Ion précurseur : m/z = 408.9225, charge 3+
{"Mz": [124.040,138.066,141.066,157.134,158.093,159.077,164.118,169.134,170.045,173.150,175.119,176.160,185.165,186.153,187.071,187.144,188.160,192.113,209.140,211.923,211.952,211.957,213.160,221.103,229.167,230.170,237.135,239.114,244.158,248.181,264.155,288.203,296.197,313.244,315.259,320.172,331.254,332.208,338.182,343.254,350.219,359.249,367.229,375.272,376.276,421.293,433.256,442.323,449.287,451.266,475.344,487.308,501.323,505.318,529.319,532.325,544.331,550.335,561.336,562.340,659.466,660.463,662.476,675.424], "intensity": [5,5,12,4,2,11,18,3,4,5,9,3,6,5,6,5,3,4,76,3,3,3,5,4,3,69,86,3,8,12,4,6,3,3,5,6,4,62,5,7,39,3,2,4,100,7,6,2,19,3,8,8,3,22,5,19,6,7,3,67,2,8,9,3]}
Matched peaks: y1 +K[+229.1629] (376.28), y2 +E (505.32), y3 +G (562.34), y4 +L (675.42), b2 +HV (237.14), b3 +L (350.22), b4 +V (449.29), b5 +T (550.34), y1-NH3 (359.25), y2-H2O (487.31), y2-H2O++ (244.16), y3-H2O (544.33), b5-H2O (532.33), a2 (209.14), a4 (421.29), GE-CO internal (159.08), VL-CO internal (185.17), GE internal (187.07), VL internal (213.16), intact tag (230.17)
Peptide: HVLVTLGEK[+229.1629], almost certain, 99%
Modifications: a TMT 6/10/11-plex tag on K9 | Molecular formula: C53[13C]4H98N13[15N]O15 | Error: +1.3 ppm | Matched intensity: 67% | From protein: Myosin light polypeptide 6 (Myl6, Q60605) | Residues: 111-119 | Protein's organism: Mus musculus | Observed mass: 1223.746 Da | Residues the ladder does not order: H1-V2

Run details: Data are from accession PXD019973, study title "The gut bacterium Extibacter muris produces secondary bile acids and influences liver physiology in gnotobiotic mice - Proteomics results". Derived from Mus musculus. Experimental condition: material: liver. The digestion used trypsin. Instrument: Q Exactive HF.